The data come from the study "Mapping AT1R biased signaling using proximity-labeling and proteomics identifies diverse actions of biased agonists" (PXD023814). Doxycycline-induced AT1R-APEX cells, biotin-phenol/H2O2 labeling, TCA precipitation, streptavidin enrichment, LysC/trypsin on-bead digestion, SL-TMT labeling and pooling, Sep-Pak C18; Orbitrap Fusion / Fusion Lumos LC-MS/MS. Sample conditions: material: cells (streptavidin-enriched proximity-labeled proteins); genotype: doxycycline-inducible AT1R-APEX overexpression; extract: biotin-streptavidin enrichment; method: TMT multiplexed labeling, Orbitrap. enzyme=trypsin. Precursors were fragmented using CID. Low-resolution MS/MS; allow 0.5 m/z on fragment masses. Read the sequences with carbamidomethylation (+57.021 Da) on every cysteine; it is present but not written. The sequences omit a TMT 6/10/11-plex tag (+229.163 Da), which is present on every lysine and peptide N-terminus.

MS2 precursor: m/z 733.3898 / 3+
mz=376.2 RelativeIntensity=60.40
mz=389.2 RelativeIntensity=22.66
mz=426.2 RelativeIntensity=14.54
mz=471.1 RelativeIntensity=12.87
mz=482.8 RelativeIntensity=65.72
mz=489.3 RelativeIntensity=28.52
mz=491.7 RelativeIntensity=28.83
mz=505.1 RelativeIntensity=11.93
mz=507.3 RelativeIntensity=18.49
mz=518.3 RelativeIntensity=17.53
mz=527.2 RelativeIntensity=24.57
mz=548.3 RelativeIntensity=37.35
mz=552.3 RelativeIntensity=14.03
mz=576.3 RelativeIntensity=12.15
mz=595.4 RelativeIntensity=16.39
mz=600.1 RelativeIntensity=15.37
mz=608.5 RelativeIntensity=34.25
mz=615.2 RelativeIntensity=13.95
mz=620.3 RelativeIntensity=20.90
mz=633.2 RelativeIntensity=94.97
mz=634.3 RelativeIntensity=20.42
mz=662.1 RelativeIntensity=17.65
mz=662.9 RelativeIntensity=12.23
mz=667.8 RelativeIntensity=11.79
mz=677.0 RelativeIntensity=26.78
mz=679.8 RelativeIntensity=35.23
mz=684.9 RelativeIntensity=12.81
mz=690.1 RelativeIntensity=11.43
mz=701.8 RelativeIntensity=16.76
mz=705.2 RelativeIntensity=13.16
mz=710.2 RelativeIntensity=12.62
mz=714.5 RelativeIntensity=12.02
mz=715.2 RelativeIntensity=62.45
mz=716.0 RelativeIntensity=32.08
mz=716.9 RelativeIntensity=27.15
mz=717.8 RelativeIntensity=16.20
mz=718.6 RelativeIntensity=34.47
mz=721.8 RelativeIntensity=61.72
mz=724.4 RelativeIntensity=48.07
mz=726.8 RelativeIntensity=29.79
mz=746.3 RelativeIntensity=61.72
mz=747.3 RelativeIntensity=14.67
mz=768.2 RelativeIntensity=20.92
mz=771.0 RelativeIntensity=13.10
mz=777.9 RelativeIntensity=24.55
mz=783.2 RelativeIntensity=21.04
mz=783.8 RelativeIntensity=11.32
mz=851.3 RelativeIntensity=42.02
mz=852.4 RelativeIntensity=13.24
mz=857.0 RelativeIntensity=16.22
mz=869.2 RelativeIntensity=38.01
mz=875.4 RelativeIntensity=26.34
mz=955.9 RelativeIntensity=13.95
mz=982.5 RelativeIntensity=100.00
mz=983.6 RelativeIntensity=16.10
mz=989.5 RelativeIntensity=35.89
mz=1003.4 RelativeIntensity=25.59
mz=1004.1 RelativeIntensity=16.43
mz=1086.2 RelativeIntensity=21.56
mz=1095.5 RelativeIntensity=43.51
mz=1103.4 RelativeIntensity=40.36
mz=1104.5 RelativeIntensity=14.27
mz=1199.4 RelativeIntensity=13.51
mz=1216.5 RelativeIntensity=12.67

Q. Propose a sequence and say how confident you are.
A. YFDLTIINNEIDETIR - near certain, 99%

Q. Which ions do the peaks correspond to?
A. 389.2 = y3, 518.3 = y4, 633.2 = y5, 746.3 = y6, 875.4 = y7, 1103.4 = y9, 552.3 = y9(2+), 1216.5 = y10, 608.5 = y10(2+), 768.2 = b4, 869.2 = b5, 982.5 = b6, 1095.5 = b7, 726.8 = b10(2+), 783.8 = b11(2+), 955.9 = b14(2+), 615.2 = y5-H2O, 1199.4 = y10-NH3, 851.3 = b5-H2O, 1003.4 = b15-H2O(2+), 634.3 = y5 13C, 747.3 = y6 13C, 852.4 = b5-H2O 13C, 983.6 = b6 13C, 1104.5 = y9 13C

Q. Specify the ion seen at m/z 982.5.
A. The m/z 982.5 peak is b6, meaning the first 6 residues (YFDLTI), charge 1+.